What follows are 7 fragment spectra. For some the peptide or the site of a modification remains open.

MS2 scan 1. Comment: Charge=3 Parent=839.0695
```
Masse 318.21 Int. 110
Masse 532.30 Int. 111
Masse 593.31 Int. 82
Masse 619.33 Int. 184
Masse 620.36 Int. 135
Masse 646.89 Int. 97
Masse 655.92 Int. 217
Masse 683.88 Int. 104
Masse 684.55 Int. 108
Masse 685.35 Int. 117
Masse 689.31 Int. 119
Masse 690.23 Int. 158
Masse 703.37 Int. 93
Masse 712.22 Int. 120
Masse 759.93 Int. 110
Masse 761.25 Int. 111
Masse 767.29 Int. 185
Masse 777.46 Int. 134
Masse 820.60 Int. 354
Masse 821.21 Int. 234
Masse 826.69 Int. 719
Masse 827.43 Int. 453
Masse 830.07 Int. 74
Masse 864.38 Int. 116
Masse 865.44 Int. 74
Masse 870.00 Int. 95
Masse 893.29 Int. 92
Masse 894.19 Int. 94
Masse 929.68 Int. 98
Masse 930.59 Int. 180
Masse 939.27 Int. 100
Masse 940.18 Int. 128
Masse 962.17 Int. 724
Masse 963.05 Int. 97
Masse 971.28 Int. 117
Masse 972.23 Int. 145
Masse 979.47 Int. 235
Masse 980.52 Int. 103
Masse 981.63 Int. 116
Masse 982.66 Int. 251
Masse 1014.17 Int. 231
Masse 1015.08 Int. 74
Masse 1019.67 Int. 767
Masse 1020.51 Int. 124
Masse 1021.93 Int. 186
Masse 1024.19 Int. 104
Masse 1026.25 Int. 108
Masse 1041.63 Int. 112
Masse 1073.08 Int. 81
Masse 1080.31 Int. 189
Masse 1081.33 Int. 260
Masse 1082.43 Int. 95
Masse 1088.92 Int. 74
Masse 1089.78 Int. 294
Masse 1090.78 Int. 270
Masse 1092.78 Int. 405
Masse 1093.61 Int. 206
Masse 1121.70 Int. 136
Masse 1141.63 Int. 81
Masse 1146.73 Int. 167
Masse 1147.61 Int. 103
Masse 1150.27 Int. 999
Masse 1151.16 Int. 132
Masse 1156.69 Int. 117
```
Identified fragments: none made
Peptide: not identified

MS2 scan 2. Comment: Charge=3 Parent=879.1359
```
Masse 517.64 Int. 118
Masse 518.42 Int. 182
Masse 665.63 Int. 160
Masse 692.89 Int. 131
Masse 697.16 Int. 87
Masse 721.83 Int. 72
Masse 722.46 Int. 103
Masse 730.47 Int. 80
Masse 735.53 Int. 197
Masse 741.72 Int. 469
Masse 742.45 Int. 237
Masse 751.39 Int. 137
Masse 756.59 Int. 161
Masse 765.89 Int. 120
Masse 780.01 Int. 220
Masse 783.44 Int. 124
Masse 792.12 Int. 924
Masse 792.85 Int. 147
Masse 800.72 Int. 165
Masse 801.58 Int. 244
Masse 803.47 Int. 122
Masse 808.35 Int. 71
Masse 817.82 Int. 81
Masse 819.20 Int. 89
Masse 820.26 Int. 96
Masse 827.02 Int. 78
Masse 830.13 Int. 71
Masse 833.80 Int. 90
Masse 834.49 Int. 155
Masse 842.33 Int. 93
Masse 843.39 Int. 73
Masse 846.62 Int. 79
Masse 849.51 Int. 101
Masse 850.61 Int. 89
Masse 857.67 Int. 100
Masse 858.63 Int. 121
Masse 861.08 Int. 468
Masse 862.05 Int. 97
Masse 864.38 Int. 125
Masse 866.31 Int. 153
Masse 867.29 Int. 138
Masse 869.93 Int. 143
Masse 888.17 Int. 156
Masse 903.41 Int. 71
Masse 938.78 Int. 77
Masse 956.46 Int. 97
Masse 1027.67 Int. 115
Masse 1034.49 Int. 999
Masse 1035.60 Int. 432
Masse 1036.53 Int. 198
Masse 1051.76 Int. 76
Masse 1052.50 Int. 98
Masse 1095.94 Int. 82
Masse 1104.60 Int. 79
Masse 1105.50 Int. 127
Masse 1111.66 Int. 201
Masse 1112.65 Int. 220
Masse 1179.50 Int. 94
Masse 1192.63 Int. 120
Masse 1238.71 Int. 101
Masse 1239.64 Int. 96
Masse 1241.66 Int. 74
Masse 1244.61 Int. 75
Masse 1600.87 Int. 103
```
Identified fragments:
- 808.35: y7
- 1034.49: y9 +PE
- 1105.50: y10 +A
- 1192.63: y11 +S
- 1104.60: b10
- 665.63: b12(2+) +PQ
- 721.83: b13(2+) +L
- 1600.87: b15 +SA
- 849.51: b16(2+) +P
- 756.59: b14-18(2+)
- 792.12: b15-18(2+)
- 765.89: y14(2+) or b14(2+)
- 1035.60: y9 M+1
Peptide: VEVLQVEGHLPQLSAPETFNSALR picked at isotope +1 (favoured, 80%) / anything else (outside chance, 20%)

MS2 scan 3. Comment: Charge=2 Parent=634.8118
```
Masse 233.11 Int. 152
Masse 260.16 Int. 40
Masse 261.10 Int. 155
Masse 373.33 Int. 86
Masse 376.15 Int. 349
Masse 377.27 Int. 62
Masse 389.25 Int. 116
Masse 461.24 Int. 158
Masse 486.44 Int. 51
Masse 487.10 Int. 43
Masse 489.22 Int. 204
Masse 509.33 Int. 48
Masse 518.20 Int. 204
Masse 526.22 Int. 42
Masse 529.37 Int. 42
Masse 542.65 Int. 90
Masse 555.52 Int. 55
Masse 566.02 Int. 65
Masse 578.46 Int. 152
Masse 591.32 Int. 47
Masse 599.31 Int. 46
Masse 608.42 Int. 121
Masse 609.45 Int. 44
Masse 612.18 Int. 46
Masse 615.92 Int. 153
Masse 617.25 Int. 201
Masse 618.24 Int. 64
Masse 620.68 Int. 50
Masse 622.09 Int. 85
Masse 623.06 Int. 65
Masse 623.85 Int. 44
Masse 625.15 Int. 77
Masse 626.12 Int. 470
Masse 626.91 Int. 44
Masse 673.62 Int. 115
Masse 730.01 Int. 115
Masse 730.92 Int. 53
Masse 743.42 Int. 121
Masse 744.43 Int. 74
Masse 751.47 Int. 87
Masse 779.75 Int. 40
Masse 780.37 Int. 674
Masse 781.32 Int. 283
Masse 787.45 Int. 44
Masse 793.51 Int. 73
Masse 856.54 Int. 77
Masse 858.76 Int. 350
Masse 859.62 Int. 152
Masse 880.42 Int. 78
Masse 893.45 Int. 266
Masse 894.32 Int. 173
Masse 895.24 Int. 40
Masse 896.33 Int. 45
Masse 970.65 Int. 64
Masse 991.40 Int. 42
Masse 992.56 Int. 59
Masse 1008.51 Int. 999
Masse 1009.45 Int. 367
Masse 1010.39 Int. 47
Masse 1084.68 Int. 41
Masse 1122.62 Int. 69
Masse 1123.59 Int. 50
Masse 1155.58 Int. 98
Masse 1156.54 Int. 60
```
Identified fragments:
- 389.25: y3 +NQK
- 518.20: y4 +E
- 780.37: y6 +FD
- 893.45: y7 +L
- 1008.51: y8 +D
- 1155.58: y9 +F
- 578.46: y9(2+)
- 261.10: b2 +IF
- 376.15: b3 +D
- 489.22: b4 +L
- 751.47: b6 +FD
- 880.42: b7 +E
- 1122.62: b9 +NQ
- 991.40: y8-17
- 233.11: a2
- 461.24: a4
- 626.12: parent-18(2+)
- 377.27: b3 M+1
- 781.32: y6 M+1
- 894.32: y7 M+1
- 1009.45: y8 M+1
- 1123.59: b9 M+1
- 1156.54: y9 M+1
Peptide: IFDLFDENQK (secure, 99%)
Mass error: +0.5 ppm | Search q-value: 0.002 | Taxon: Ceratopteris richardii | Residues whose order the peaks leave open: F5-D6, N8-Q9

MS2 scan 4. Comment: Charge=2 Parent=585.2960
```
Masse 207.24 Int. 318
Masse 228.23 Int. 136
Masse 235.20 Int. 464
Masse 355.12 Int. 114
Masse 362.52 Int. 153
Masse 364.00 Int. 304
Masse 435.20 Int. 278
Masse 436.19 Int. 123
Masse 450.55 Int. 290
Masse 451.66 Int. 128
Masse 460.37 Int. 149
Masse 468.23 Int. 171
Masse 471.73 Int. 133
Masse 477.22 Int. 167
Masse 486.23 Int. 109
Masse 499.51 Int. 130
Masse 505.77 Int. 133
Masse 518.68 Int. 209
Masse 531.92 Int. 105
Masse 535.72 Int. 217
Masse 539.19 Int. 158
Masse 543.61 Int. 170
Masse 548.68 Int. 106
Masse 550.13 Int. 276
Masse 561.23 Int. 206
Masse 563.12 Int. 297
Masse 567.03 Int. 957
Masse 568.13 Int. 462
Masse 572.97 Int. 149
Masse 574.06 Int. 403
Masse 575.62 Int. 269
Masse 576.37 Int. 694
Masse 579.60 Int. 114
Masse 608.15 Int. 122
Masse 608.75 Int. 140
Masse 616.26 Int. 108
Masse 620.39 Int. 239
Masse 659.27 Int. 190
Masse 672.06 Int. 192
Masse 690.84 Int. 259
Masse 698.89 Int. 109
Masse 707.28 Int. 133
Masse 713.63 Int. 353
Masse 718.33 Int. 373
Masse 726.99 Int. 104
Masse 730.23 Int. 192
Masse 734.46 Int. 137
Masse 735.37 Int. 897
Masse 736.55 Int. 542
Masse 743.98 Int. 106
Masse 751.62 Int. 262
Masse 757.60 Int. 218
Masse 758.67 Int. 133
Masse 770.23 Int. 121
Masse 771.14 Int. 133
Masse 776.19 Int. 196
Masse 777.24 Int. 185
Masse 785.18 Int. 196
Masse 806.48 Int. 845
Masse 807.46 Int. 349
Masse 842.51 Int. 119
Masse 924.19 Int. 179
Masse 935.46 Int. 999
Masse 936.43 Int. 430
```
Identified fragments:
- 620.39: y6
- 735.37: y7 +N(deam)
- 806.48: y8 +A
- 935.46: y9 +E
- 468.23: y9(2+)
- 235.20: b2 +YA
- 364.00: b3 +E
- 435.20: b4 +A
- 550.13: b5 +N(deam)
- 228.23: y2-18
- 207.24: a2
- 576.37: parent-18(2+)
- 736.55: y7 M+1
- 807.46: y8 M+1
- 936.43: y9 M+1
Peptide: YAEAN(deam)GLGFVK (secure, 99%)
Mass error: +0.9 ppm | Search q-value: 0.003 | Taxon: Ceratopteris richardii | Residues whose order the peaks leave open: Y1-A2, G6-K11

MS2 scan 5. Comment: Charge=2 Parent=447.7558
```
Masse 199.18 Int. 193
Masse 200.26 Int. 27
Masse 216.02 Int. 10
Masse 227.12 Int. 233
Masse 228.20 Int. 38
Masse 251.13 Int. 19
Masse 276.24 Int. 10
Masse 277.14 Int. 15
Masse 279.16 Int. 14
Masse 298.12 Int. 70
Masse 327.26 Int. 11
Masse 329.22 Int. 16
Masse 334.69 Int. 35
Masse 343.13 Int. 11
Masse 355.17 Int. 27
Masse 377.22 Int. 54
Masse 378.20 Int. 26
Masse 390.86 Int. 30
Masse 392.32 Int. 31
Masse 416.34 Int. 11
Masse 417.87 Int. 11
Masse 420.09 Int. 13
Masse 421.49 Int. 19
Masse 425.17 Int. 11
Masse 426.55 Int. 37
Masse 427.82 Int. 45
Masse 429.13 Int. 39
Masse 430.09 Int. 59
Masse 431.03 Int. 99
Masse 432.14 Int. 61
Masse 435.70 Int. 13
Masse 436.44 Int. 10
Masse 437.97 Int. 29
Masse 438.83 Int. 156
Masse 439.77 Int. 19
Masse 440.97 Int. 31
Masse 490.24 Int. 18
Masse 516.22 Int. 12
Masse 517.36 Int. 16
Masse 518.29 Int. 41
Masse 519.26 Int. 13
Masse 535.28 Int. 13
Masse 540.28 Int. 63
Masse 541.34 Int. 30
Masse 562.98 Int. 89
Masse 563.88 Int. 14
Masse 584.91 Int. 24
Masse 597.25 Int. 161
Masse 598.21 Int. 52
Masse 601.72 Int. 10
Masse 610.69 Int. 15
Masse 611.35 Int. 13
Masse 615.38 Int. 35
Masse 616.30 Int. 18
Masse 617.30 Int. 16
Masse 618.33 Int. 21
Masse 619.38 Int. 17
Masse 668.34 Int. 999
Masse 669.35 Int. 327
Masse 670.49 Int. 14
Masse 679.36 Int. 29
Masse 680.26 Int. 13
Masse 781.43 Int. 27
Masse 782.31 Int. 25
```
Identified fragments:
- 377.22: y3 +TTR
- 540.28: y4 +Y
- 597.25: y5 +G
- 668.34: y6 +A
- 334.69: y6(2+)
- 781.43: y7 +L
- 227.12: b2 +LL
- 298.12: b3 +A
- 355.17: b4 +G
- 518.29: b5 +Y
- 199.18: a2
- 438.83: parent-18(2+)
- 519.26: b5 M+1
- 541.34: y4 M+1
- 598.21: y5 M+1
- 669.35: y6 M+1
Peptide: LLAGYTTR (secure, 99%)
Mass error: -0.0 ppm | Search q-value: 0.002 | Taxon: Ceratopteris richardii | Residues whose order the peaks leave open: T6-R8

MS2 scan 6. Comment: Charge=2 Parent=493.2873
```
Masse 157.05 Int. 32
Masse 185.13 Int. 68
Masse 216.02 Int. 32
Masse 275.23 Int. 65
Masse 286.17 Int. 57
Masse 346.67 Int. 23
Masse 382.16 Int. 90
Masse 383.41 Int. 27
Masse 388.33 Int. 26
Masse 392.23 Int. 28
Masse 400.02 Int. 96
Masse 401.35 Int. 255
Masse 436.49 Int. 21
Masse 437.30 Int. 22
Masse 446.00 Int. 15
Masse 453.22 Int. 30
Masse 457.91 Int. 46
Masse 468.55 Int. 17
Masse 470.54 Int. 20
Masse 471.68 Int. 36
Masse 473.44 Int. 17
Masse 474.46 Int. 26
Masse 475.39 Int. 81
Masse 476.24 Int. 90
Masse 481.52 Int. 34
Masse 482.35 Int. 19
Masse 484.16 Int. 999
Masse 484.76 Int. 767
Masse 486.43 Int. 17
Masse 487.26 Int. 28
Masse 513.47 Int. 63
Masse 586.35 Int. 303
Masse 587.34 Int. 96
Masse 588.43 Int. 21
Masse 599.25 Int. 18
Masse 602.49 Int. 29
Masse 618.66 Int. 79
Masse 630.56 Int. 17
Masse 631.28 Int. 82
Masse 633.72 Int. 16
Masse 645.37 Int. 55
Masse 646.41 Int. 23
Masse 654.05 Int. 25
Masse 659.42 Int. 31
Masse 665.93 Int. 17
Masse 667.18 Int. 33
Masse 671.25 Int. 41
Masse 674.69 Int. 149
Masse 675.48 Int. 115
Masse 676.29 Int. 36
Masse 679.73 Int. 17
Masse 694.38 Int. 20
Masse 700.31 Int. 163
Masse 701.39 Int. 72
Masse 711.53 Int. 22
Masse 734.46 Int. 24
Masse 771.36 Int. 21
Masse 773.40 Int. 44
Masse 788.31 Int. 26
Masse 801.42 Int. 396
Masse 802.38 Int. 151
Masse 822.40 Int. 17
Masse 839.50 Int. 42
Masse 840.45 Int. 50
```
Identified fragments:
- 275.23: y2 +QK
- 388.33: y3 +L
- 586.35: y5 +PT
- 700.31: y6 +N
- 801.42: y7 +T
- 401.35: y7(2+)
- 185.13: b2 +AL
- 286.17: b3 +T
- 711.53: b7
- 839.50: b8 +Q
- 382.16: b4-18
- 694.38: b7-17
- 157.05: a2
- 484.16: parent-18(2+)
- 587.34: y5 M+1
- 701.39: y6 M+1
- 802.38: y7 M+1
Peptide: ALTNPTLQK (secure, 99%)
Mass error: -0.4 ppm | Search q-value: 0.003 | Taxon: Ceratopteris richardii | Residues whose order the peaks leave open: A1-L2, P5-T6

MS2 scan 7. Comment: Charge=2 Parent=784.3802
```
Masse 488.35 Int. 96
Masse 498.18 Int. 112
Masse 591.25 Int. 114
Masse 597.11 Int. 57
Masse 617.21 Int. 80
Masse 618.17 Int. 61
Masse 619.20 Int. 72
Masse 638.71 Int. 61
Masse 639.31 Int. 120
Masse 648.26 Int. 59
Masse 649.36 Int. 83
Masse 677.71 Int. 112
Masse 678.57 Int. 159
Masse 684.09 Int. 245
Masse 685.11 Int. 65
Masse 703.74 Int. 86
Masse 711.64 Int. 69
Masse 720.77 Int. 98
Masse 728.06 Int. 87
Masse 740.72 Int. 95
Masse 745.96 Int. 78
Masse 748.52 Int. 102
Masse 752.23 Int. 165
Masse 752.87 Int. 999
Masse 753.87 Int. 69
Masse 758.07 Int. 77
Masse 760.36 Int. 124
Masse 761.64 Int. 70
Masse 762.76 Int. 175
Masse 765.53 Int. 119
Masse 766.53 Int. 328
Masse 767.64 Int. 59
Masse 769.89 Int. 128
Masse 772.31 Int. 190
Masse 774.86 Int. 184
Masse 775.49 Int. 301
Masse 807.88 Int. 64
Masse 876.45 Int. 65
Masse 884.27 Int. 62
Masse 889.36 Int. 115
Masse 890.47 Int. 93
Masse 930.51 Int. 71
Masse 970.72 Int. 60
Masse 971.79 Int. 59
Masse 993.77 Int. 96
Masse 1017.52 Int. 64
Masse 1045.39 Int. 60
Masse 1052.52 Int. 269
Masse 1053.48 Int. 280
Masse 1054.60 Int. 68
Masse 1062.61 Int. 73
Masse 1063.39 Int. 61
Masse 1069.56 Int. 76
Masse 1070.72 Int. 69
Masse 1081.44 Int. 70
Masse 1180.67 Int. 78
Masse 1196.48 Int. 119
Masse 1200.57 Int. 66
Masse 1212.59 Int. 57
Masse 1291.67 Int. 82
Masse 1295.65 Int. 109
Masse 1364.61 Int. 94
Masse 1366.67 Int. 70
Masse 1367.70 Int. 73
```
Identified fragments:
- 760.36: y6
- 889.36: y7 +E
- 1052.52: y8 +Y
- 1180.67: y9 +K
- 1295.65: y10 +D
- 1366.67: y11 +A
- 684.09: y11(2+)
- 740.72: y12(2+) +L
- 678.57: b6
- 1069.56: b9 +EYV
- 1200.57: b10 +M
- 498.18: y4 or b5-17
- 774.86: parent-18(2+)
- 1367.70: y11 M+1
Peptide: SLADKYEYVMYGK picked at isotope +1 (secure, 99%)
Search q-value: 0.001 | Taxon: Ceratopteris richardii | Residues whose order the peaks leave open: Y8-V9, Y11-K13

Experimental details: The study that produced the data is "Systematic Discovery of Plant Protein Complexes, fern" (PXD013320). Organism(s): Ceratopteris richardii. Enzyme used for proteolysis: trypsin. These spectra were measured on Orbitrap Fusion. Fragment masses are of low resolution, good to about 0.5 m/z.